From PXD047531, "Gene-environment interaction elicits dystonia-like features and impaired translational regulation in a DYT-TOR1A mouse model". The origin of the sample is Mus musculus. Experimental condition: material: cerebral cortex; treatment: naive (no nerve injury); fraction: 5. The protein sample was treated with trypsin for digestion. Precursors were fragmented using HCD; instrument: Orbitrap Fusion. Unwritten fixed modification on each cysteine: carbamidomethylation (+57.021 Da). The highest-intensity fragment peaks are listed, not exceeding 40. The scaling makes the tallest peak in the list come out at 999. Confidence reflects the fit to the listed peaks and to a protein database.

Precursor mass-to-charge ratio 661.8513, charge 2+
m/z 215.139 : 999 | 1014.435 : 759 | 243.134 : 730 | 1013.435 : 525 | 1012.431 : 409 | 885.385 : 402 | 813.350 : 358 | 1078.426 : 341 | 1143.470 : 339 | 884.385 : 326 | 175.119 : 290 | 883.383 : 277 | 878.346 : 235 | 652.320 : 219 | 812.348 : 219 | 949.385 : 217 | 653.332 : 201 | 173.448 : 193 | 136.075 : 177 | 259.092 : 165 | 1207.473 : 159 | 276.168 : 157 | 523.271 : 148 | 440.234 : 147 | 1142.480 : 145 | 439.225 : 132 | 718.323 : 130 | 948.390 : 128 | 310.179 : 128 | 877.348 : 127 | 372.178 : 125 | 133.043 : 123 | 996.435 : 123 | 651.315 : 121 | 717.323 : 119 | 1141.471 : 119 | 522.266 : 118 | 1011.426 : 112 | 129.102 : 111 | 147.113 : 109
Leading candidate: none found
Measured neutral mass: 1321.688 Da